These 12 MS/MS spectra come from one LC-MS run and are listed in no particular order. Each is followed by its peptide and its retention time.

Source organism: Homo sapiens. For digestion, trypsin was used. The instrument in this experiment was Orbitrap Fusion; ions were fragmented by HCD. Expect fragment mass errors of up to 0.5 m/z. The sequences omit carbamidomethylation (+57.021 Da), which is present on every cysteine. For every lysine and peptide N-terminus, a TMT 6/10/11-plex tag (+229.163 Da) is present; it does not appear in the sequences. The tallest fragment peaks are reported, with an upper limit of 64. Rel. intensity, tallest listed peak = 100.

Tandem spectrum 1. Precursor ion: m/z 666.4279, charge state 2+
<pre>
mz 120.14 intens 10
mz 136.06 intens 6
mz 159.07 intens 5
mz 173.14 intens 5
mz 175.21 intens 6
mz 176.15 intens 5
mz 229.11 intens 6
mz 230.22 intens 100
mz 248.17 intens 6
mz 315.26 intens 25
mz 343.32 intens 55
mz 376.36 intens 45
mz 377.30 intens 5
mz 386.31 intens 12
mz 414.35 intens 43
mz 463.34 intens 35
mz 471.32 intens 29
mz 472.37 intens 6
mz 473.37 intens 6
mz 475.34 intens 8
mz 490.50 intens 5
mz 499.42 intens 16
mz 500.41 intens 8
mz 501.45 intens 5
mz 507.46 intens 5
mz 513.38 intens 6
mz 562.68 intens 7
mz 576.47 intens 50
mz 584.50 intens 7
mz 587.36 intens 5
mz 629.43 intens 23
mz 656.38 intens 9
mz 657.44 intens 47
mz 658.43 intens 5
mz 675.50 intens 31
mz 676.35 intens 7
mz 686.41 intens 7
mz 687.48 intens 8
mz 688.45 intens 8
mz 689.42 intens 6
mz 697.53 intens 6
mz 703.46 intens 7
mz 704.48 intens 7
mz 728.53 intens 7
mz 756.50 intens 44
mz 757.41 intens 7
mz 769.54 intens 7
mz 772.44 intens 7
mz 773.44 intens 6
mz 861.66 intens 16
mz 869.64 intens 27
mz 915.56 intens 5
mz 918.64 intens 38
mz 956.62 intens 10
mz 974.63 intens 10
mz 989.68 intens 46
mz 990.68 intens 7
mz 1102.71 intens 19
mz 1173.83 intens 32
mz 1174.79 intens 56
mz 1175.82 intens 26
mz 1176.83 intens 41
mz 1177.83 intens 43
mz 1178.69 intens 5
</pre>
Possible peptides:
#1 LAGWVLSK (99%)
Peak annotations:
| m/z | ion |
|---|---|
| 159.07 | Imm-W |
| 315.26 | a1 |
| 343.32 | b1 |
| 376.36 | y1 |
| 377.30 | y1 isotope |
| 386.31 | a2 |
| 414.35 | b2 |
| 463.34 | y2 |
| 471.32 | b3 |
| 472.37 | b3 isotope |
| 576.47 | y3 |
| 629.43 | a4 |
| 675.50 | y4 |
| 676.35 | y4 isotope |
| 728.53 | a5 |
| 756.50 | b5 |
| 757.41 | b5 isotope |
| 861.66 | y5 |
| 869.64 | b6 |
| 918.64 | y6 |
| 956.62 | b7 |
| 989.68 | y7 |
| 990.68 | y7 isotope |
Retention time: 92.1 min

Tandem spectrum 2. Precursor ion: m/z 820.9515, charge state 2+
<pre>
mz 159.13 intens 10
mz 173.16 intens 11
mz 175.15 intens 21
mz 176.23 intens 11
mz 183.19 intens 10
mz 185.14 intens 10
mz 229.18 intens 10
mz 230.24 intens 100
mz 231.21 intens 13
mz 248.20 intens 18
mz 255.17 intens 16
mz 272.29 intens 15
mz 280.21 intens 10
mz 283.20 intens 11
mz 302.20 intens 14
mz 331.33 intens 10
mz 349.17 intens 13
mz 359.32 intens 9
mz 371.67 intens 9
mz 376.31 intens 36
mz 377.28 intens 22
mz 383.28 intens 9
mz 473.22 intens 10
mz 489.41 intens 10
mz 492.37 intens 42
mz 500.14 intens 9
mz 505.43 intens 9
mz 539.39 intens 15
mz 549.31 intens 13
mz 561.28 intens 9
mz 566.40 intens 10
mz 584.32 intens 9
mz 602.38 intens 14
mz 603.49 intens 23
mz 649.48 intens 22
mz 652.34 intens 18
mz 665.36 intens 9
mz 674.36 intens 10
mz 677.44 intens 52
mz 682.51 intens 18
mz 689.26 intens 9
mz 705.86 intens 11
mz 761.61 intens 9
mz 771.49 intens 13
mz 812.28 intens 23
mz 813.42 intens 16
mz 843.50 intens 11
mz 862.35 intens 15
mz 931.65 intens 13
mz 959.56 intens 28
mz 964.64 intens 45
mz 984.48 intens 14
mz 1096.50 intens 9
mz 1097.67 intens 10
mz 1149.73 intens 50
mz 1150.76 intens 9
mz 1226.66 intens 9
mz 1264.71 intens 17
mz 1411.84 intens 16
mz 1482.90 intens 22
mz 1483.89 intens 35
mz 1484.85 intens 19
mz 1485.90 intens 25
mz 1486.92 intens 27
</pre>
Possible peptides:
#1 FDGQPGQPSLLPR (99%)
Peak annotations:
| m/z | ion |
|---|---|
| 175.15 | y1 |
| 255.17 | y2-17 |
| 272.29 | y2 |
| 377.28 | b1 |
| 492.37 | b2 |
| 549.31 | b3 |
| 649.48 | a4 |
| 677.44 | b4 |
| 682.51 | y6 |
| 812.28 | precursor-18^2 |
| 959.56 | b7 |
| 964.64 | y9 |
| 1149.73 | y11 |
| 1150.76 | y11 isotope |
| 1264.71 | y12 |
Retention time: 67.2 min

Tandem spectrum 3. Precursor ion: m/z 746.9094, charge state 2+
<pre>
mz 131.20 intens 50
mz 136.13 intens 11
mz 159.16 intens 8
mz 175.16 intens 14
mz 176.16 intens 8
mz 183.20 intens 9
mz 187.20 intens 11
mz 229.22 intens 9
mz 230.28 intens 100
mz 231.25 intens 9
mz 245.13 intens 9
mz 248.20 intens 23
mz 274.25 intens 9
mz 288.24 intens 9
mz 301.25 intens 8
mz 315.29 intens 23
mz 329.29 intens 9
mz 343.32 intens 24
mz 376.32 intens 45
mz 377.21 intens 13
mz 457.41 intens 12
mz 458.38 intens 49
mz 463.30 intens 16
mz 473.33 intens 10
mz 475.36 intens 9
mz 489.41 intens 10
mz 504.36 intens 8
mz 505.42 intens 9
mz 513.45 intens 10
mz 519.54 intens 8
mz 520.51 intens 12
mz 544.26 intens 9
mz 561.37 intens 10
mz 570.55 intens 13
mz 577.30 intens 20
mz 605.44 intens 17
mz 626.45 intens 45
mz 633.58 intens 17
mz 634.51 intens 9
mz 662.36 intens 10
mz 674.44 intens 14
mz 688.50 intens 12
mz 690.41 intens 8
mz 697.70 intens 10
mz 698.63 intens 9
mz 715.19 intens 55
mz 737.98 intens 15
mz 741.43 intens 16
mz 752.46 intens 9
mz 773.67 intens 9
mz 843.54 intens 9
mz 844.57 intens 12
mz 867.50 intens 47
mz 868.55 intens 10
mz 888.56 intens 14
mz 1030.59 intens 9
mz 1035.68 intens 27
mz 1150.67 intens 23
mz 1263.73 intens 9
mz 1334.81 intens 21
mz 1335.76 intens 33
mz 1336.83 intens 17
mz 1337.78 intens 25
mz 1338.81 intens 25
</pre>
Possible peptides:
#1 IDFFDYSK (99%)
Peak annotations:
| m/z | ion |
|---|---|
| 136.13 | Imm-Y |
| 315.29 | a1 |
| 343.32 | b1 |
| 376.32 | y1 |
| 377.21 | y1 isotope |
| 458.38 | b2 |
| 463.30 | y2 |
| 605.44 | b3 |
| 626.45 | y3 |
| 737.98 | precursor-18^2 |
| 741.43 | y4 |
| 752.46 | b4 |
| 867.50 | b5 |
| 868.55 | b5 isotope |
| 888.56 | y5 |
| 1030.59 | b6 |
| 1035.68 | y6 |
| 1150.67 | y7 |
Retention time: 99.8 min

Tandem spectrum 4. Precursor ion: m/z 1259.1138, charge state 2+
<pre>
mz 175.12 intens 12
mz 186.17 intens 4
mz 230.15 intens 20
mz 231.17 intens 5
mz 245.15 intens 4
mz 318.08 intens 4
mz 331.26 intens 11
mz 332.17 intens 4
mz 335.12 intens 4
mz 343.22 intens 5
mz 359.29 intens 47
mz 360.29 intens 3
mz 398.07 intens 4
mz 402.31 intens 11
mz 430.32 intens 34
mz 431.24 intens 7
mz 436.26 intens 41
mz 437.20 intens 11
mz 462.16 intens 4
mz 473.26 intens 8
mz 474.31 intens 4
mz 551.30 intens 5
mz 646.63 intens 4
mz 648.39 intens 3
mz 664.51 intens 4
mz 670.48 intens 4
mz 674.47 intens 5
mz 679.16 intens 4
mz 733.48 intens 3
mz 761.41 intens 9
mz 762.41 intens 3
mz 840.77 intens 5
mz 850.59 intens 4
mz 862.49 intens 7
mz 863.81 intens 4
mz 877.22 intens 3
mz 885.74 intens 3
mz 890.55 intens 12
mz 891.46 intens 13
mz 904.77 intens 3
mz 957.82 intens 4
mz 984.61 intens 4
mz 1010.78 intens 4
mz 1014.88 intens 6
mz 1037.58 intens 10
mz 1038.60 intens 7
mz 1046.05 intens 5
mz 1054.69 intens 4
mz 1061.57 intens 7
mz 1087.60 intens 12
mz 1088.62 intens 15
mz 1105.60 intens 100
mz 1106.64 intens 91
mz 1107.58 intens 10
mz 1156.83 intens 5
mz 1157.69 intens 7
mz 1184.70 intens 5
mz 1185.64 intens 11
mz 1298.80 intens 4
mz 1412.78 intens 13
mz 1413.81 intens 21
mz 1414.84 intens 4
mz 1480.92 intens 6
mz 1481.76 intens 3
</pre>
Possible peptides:
#1 EAPFSEFFLDPGTSVLDTCR (99%)
Peak annotations:
| m/z | ion |
|---|---|
| 175.12 | y1 |
| 331.26 | a1 |
| 335.12 | y2 |
| 359.29 | b1 |
| 360.29 | b1 isotope |
| 402.31 | a2 |
| 430.32 | b2 |
| 431.24 | b2 isotope |
| 436.26 | y3 |
| 437.20 | y3 isotope |
| 551.30 | y4 |
| 664.51 | y5 |
| 674.47 | b4 |
| 733.48 | a5 |
| 761.41 | b5 |
| 762.41 | b5 isotope |
| 850.59 | y7 |
| 862.49 | a6 |
| 890.55 | b6 |
| 1037.58 | b7 |
| 1038.60 | b7 isotope |
| 1087.60 | y10-18 |
| 1088.62 | y10-17 |
| 1105.60 | y10 |
| 1184.70 | b8 |
| 1412.78 | b10 |
| 1480.92 | y13 |
| 1481.76 | y13 isotope |
Retention time: 142.2 min

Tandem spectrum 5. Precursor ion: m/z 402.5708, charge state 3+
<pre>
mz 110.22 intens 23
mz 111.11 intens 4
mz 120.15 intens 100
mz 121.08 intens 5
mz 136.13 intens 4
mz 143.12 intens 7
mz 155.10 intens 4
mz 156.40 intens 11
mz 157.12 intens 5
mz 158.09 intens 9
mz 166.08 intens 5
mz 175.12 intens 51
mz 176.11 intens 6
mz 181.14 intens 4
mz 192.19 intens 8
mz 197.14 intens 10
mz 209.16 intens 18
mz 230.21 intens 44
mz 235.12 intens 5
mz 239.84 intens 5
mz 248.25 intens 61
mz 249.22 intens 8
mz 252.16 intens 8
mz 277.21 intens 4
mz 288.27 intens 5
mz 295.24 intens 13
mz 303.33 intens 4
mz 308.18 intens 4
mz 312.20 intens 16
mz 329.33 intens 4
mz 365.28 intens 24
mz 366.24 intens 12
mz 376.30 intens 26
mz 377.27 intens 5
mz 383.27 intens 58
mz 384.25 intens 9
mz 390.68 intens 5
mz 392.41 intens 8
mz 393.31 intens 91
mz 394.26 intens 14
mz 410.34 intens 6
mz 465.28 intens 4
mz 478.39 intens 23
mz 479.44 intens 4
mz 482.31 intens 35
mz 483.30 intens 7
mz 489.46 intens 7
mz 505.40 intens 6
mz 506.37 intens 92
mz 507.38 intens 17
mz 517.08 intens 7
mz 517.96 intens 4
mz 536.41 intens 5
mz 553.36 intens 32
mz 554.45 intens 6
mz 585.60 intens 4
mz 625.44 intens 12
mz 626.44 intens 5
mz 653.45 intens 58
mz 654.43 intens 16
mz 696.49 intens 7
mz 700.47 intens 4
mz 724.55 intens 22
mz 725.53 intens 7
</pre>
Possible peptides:
#1 YIFAVAHR (99%)
Peak annotations:
| m/z | ion |
|---|---|
| 110.22 | Imm-H |
| 120.15 | Imm-F |
| 136.13 | Imm-Y |
| 158.09 | y1-17 |
| 175.12 | y1 |
| 192.19 | y3^2 |
| 197.14 | b1^2 |
| 277.21 | y5^2 |
| 295.24 | y2-17 |
| 312.20 | y2 |
| 365.28 | a1 or y3-18 |
| 383.27 | y3 |
| 384.25 | y3 isotope |
| 393.31 | b1 |
| 394.26 | b1 isotope |
| 478.39 | a2 |
| 482.31 | y4 |
| 483.30 | y4 isotope |
| 506.37 | b2 |
| 507.38 | b2 isotope |
| 553.36 | y5 |
| 554.45 | y5 isotope |
| 625.44 | a3 |
| 653.45 | b3 |
| 654.43 | b3 isotope |
| 700.47 | y6 |
| 724.55 | b4 |
| 725.53 | b4 isotope |
Retention time: 38.9 min

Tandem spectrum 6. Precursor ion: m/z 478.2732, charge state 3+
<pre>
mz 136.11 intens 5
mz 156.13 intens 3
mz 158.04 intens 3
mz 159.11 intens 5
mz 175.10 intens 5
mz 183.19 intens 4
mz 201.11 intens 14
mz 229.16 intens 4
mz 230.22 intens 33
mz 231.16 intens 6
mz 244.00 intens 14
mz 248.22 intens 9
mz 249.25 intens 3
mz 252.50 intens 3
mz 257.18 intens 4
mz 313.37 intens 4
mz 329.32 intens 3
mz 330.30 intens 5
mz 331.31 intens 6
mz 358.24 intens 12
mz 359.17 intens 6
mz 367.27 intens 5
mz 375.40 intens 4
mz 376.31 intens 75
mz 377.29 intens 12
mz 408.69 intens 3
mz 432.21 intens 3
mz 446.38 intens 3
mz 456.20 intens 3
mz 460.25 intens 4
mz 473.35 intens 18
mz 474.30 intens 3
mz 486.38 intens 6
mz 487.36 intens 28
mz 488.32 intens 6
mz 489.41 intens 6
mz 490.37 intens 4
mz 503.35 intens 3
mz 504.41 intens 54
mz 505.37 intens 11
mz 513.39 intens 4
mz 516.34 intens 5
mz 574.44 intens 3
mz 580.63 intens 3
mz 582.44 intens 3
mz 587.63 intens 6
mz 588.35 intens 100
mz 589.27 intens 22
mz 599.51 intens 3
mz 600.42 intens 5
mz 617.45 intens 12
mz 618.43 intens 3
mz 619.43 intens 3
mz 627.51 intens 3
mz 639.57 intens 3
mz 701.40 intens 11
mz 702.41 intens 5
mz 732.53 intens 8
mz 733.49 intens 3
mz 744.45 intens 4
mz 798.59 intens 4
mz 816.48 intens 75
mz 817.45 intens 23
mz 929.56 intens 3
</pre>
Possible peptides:
#1 QDDIDLQK (99%)
Peak annotations:
| m/z | ion |
|---|---|
| 330.30 | a1 |
| 358.24 | b1 |
| 376.31 | y1 |
| 377.29 | y1 isotope |
| 473.35 | b2 |
| 474.30 | b2 isotope |
| 486.38 | y2-18 |
| 487.36 | y2-17 |
| 488.32 | y2-17 isotope |
| 504.41 | y2 |
| 505.37 | y2 isotope |
| 588.35 | b3 |
| 589.27 | b3 isotope |
| 599.51 | y3-18 |
| 600.42 | y3-17 |
| 617.45 | y3 |
| 618.43 | y3 isotope |
| 701.40 | b4 |
| 702.41 | b4 isotope |
| 732.53 | y4 |
| 733.49 | y4 isotope |
| 816.48 | b5 |
| 817.45 | b5 isotope |
| 929.56 | b6 |
Retention time: 41.6 min

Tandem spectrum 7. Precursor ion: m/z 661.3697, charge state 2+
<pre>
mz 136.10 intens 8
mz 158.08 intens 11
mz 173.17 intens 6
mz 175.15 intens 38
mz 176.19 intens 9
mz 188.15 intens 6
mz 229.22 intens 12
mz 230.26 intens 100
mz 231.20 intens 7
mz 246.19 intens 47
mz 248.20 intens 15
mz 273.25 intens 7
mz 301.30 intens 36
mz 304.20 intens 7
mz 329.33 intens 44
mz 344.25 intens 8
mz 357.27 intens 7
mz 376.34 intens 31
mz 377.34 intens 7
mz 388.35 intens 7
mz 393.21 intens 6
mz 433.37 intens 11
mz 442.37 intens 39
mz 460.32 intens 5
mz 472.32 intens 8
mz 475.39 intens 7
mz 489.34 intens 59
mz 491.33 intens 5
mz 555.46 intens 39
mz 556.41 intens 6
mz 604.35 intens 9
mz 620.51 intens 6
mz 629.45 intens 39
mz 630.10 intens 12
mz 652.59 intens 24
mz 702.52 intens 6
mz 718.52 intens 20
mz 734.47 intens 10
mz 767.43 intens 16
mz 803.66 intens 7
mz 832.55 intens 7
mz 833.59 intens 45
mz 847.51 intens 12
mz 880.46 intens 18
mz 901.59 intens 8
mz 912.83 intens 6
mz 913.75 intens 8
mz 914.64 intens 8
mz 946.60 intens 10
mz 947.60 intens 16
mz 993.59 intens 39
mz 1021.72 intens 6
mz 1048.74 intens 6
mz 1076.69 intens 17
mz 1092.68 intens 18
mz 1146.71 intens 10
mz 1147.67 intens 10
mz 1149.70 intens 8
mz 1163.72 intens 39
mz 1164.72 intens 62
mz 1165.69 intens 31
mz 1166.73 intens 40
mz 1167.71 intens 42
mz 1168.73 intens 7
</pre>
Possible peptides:
#1 VLIYDNEAR (99%)
Peak annotations:
| m/z | ion |
|---|---|
| 136.10 | Imm-Y |
| 158.08 | y1-17 |
| 175.15 | y1 |
| 229.22 | y2-17 |
| 246.19 | y2 |
| 301.30 | a1 |
| 329.33 | b1 |
| 357.27 | y3-18 |
| 442.37 | b2 |
| 472.32 | y4-17 |
| 489.34 | y4 |
| 555.46 | b3 |
| 556.41 | b3 isotope |
| 604.35 | y5 |
| 652.59 | precursor-18^2 |
| 718.52 | b4 |
| 767.43 | y6 |
| 833.59 | b5 |
| 880.46 | y7 |
| 947.60 | b6 |
| 993.59 | y8 |
| 1048.74 | a7 |
| 1076.69 | b7 |
Retention time: 46.7 min

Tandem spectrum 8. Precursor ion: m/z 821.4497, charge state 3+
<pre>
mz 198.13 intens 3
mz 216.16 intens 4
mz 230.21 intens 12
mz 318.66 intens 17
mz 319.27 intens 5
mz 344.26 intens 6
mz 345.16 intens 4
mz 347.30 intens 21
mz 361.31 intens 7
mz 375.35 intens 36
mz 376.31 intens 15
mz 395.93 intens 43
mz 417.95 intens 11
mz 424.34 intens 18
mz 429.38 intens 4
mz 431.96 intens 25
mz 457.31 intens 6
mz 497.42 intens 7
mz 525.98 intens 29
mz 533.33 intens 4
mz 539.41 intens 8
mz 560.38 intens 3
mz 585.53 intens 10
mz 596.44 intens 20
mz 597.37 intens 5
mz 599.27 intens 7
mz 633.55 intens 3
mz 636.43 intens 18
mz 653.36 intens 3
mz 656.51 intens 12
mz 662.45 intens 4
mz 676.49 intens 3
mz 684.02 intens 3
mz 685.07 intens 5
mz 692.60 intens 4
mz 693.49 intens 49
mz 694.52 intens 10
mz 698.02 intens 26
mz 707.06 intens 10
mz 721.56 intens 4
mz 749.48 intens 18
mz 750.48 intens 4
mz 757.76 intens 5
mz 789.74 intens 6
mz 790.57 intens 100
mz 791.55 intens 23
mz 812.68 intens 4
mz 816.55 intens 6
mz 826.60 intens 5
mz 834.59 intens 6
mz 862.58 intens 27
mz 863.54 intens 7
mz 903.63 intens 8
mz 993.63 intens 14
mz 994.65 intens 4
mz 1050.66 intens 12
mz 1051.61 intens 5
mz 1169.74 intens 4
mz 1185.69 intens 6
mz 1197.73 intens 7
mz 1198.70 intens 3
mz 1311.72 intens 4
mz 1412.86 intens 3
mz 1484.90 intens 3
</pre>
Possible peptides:
#1 GHPDLIMGFNTFLPPGYK (99%)
Peak annotations:
| m/z | ion |
|---|---|
| 318.66 | b4^2 |
| 347.30 | y4^2 |
| 375.35 | b5^2 |
| 376.31 | y1 |
| 395.93 | y5^2 |
| 424.34 | b2 |
| 431.96 | b6^2 |
| 497.42 | b7^2 |
| 525.98 | b8^2 or y7^2 |
| 539.41 | y2 |
| 596.44 | y3 |
| 597.37 | y3 isotope |
| 633.55 | y9^2 |
| 636.43 | b4 |
| 656.51 | b10^2 |
| 676.49 | y4-17 |
| 693.49 | y4 |
| 694.52 | y4 isotope |
| 698.02 | b11-18^2 or y10-18^2 |
| 707.06 | b11^2 or y10^2 |
| 749.48 | b5 |
| 750.48 | b5 isotope |
| 790.57 | y5 |
| 791.55 | y5 isotope |
| 834.59 | a6 |
| 862.58 | b6 |
| 863.54 | b6 isotope |
| 903.63 | y6 |
| 993.63 | b7 |
| 994.65 | b7 isotope |
| 1050.66 | y7 or b8 |
| 1197.73 | b9 |
| 1198.70 | b9 isotope |
| 1311.72 | b10 |
Retention time: 112.8 min

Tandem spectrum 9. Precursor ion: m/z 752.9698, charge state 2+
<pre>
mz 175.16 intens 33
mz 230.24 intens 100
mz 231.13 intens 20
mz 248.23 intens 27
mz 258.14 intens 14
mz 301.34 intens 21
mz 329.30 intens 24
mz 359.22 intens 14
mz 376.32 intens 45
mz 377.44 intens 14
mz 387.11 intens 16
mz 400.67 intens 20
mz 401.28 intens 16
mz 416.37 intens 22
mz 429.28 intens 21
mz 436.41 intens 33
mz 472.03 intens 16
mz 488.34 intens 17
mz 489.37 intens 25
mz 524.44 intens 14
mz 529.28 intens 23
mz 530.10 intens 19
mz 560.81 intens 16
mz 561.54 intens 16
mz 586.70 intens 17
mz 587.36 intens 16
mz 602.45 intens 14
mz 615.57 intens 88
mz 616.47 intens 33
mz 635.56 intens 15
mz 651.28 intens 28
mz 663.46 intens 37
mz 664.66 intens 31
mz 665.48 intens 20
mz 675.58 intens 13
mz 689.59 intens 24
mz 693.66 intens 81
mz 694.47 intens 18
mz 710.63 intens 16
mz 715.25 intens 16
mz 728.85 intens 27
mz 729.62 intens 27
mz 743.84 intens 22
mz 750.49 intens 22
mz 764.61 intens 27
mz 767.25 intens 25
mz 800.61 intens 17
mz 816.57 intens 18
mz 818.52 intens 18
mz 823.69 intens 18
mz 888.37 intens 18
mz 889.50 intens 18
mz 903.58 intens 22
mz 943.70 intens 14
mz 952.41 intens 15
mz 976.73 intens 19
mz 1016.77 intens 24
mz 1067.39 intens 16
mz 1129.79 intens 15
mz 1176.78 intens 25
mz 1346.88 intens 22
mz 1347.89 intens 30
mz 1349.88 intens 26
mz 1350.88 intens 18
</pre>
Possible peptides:
#1 VSLSAESLLK (99%)
Peak annotations:
| m/z | ion |
|---|---|
| 301.34 | a1 |
| 329.30 | b1 |
| 376.32 | y1 |
| 377.44 | y1 isotope |
| 416.37 | b2 |
| 436.41 | y6-18^2 |
| 489.37 | y2 |
| 529.28 | b3 |
| 602.45 | y3 |
| 689.59 | y4 |
| 800.61 | y5-18 |
| 816.57 | b6 |
| 818.52 | y5 |
| 903.58 | b7 |
| 976.73 | y7 |
| 1016.77 | b8 |
| 1129.79 | b9 |
| 1176.78 | y9 |
Retention time: 82.9 min

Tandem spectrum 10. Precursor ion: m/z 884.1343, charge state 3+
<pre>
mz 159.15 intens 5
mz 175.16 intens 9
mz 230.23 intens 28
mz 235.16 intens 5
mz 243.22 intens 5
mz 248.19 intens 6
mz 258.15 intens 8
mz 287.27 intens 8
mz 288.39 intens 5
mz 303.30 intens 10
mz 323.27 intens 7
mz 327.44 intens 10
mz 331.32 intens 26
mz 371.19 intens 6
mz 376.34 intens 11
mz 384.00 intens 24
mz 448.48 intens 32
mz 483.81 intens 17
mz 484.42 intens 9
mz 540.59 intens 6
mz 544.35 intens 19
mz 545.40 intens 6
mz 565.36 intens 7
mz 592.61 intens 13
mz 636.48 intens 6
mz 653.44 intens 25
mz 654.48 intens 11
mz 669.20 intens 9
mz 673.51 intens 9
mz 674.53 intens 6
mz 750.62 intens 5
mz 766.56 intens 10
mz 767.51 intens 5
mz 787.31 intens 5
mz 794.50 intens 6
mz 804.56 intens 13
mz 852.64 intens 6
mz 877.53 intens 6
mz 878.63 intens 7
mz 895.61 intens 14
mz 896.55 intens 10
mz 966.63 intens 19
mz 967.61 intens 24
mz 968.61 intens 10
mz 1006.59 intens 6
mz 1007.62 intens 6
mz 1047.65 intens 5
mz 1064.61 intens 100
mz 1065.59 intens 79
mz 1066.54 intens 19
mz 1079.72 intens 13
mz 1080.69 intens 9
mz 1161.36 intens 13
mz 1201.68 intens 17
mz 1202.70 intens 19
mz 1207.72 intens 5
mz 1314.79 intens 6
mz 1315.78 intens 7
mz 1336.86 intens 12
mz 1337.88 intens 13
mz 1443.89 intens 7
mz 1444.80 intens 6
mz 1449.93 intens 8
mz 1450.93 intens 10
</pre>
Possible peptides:
#1 TPPQLEALQELHPYMEGAQLR (99%)
Peak annotations:
| m/z | ion |
|---|---|
| 175.16 | y1 |
| 303.30 | a1 |
| 327.44 | b4^2 |
| 331.32 | b1 |
| 384.00 | b5^2 |
| 448.48 | b6^2 |
| 544.35 | y5 |
| 545.40 | y5 isotope |
| 592.61 | y10-18^2 |
| 636.48 | b4-17 |
| 653.44 | b4 |
| 654.48 | b4 isotope |
| 669.20 | b10^2 |
| 673.51 | y6 |
| 766.56 | b5 |
| 767.51 | b5 isotope |
| 804.56 | y7 |
| 895.61 | b6 |
| 896.55 | b6 isotope |
| 966.63 | b7 |
| 967.61 | y8 |
| 968.61 | y8 isotope |
| 1047.65 | y9-17 |
| 1064.61 | y9 |
| 1065.59 | y9 isotope |
| 1079.72 | b8 |
| 1080.69 | b8 isotope |
| 1201.68 | y10 |
| 1207.72 | b9 |
| 1314.79 | y11 |
| 1336.86 | b10 |
| 1337.88 | b10 isotope |
| 1443.89 | y12 |
| 1444.80 | y12 isotope |
| 1449.93 | b11 |
Retention time: 99.5 min

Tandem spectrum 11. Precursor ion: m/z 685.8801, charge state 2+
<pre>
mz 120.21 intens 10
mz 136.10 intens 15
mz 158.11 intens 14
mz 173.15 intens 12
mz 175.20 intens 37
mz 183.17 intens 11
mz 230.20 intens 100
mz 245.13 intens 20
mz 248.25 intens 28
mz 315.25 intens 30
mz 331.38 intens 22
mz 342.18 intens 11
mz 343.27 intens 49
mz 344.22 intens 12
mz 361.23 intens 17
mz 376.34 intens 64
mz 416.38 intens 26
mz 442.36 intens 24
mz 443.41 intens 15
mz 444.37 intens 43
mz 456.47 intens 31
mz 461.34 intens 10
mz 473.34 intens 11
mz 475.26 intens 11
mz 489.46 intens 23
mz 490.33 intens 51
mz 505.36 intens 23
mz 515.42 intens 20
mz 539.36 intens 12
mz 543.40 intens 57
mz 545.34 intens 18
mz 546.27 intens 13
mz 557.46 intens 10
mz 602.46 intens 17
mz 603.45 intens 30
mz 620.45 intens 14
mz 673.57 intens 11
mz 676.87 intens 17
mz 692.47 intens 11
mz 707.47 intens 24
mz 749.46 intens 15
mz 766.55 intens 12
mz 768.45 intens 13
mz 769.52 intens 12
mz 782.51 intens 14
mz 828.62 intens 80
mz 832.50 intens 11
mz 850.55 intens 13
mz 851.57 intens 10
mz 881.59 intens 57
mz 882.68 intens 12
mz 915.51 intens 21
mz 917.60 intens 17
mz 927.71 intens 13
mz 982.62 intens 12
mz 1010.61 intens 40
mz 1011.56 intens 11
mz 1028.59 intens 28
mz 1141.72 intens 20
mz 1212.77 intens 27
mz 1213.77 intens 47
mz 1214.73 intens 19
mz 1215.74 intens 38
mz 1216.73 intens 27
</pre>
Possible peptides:
#1 LLFYDEVSR (99%)
Peak annotations:
| m/z | ion |
|---|---|
| 120.21 | Imm-F |
| 136.10 | Imm-Y |
| 158.11 | y1-17 |
| 175.20 | y1 |
| 315.25 | a1 |
| 343.27 | b1 |
| 361.23 | y3 |
| 456.47 | b2 |
| 473.34 | y4-17 |
| 490.33 | y4 |
| 603.45 | b3 |
| 676.87 | precursor-18^2 |
| 766.55 | b4 |
| 768.45 | y6 |
| 881.59 | b5 |
| 882.68 | b5 isotope |
| 915.51 | y7 |
| 982.62 | a6 |
| 1010.61 | b6 |
| 1028.59 | y8 |
Retention time: 83.2 min

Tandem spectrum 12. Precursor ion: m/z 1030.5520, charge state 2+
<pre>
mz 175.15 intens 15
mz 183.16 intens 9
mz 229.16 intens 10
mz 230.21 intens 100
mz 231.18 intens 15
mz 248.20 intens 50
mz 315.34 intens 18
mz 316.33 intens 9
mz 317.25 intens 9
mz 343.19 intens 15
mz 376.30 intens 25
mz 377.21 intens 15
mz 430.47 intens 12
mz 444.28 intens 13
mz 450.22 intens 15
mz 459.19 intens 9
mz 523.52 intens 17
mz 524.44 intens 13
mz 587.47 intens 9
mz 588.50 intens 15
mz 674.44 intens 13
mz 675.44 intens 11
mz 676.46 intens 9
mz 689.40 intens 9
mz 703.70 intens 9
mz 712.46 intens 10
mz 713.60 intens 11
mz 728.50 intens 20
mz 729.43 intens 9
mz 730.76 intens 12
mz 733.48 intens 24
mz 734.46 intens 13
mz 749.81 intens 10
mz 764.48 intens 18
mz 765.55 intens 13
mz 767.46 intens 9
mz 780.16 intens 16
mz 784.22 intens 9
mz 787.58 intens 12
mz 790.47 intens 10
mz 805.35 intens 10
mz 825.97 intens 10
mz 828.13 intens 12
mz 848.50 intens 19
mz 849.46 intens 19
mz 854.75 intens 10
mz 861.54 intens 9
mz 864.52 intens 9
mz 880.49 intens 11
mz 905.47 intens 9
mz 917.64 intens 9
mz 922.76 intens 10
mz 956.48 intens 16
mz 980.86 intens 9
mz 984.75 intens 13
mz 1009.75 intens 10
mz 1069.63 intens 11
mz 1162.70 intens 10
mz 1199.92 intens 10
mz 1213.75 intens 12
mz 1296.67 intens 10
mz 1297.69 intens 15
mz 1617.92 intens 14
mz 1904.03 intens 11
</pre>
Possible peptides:
#1 LSSTDDGYIDLQFK (99%)
Peak annotations:
| m/z | ion |
|---|---|
| 315.34 | a1 |
| 343.19 | b1 |
| 376.30 | y1 |
| 430.47 | b2 |
| 523.52 | y2 |
| 733.48 | b5 |
| 734.46 | b5 isotope |
| 764.48 | y4 |
| 848.50 | b6 |
| 861.54 | y5-18 |
| 905.47 | b7 |
| 1296.67 | b10 |
Retention time: 100.0 min